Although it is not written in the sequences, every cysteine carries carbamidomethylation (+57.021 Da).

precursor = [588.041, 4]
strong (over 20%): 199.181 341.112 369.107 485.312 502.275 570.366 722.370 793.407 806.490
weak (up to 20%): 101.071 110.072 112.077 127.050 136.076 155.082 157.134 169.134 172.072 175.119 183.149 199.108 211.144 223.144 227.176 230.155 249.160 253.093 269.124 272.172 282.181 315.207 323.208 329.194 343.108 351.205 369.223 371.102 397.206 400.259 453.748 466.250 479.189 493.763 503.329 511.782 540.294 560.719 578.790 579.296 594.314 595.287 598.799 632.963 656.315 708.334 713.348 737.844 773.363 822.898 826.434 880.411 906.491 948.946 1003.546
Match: LLPEHDVAYDGNPLAQQHGPR plus a sodium ion in place of a proton (+21.982 Da), site not determined 0.90
Fragment annotation:
* 101.071 = immonium Q
* 110.072 = immonium H
* 136.076 = immonium Y
* 155.082 = internal GP
* 172.072 = internal GN
* 175.119 = y1
* 183.149 = internal LP-CO
* 199.181 = a2
* 211.144 = internal LP
* 227.176 = b2
* 253.093 = internal HD
* 269.124 = internal GNP
* 272.172 = y2
* 282.181 = internal PLA
* 329.194 = y3
* 397.206 = y7++
* 453.748 = y8++
* 466.250 = y4
* 479.189 = internal PEHD
* 493.763 = y9-NH3++
* 502.275 = y9++
* 579.296 = y11-NH3++
* 594.314 = y5
* 632.963 = y17+++
* 656.315 = y12++
* 708.334 = y19+++
* 722.370 = y6
* 737.844 = y13++
* 773.363 = y14++
* 793.407 = y7
* 822.898 = y15++
* 880.411 = y16++
* 906.491 = y8
* 948.946 = y17++
* 1003.546 = y9

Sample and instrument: The enzyme used for digestion was trypsin. How were the spectra acquired? On Q Exactive HF, using HCD.